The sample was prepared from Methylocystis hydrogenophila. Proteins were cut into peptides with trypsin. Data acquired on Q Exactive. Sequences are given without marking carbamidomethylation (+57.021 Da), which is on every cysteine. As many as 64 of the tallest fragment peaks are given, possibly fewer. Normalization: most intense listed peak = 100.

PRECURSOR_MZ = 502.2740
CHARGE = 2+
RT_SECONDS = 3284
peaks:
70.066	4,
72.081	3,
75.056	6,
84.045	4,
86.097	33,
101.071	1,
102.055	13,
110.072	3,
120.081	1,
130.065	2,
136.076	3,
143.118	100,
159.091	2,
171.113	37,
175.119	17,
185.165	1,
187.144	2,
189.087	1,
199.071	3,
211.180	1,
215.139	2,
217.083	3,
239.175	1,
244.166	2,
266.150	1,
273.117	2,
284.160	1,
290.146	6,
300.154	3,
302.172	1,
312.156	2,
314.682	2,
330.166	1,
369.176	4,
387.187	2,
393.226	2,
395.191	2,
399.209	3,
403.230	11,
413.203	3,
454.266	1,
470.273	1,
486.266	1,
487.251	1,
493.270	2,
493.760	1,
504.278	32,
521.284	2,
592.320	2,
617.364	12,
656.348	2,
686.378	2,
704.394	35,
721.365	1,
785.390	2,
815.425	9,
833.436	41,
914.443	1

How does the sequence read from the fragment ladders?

The precursor ion at m/z 502.2740 carries charge 2+, so its neutral mass is 1002.533 Da.

y series, read from the C-terminus, beginning at water plus a proton (19.018):
y1 175.119: +156.101 = R
y2 290.146: +115.027 = D
y3 403.230: +113.084 = L/I
y4 504.278: +101.048 = T
y5 617.364: +113.086 = L/I
y6 704.394: +87.030 = S
y7 833.436: +129.042 = E
The last y ion falls 170.10 short of MH+, which corresponds to a gap (could be A + V, or G + L/I, in either order)

Series: b; read from: N-terminus; start: a proton (1.007):
b2 171.113: +170.106 = a gap (could be A + V, or G + L/I, in either order)
b3 300.154: +129.041 = E
b4 387.187: +87.033 = S

From these steps alone: (170.106 Da)ESLTLDR. Each L may be isoleucine.

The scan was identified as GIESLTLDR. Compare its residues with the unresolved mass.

Gap 170.106 -> GI (170.106)
Peptide mass: 1002.535 Da (calculated).

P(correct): 0.99
Fragment assignments: 143.118 -> a_2, 833.436 -> y_7, 171.113 -> b_2, 704.394 -> y_6, 86.097 -> immonium L/I, 504.278 -> y_4, 175.119 -> y_1, 102.055 -> immonium E, 617.364 -> y_5, 403.230 -> y_3, 815.425 -> y_7-H2O, 290.146 -> y_2, 84.045 -> immonium E-H2O, 369.176 -> b_4-H2O, 199.071 -> int. ES-H2O, 300.154 -> b_3, 217.083 -> int. ES, 215.139 -> int. LT, 686.378 -> y_6-H2O, 273.117 -> y_2-NH3, 312.156 -> int. IES-H2O, 493.270 -> precursor-H2O++, 387.187 -> b_4, 187.144 -> int. LT-CO, 189.087 -> int. ES-CO, 487.251 -> y_4-NH3, 284.160 -> int. SLT-H2O, 493.760 -> precursor-NH3++, 486.266 -> y_4-H2O, 302.172 -> int. SLT, 330.166 -> int. IES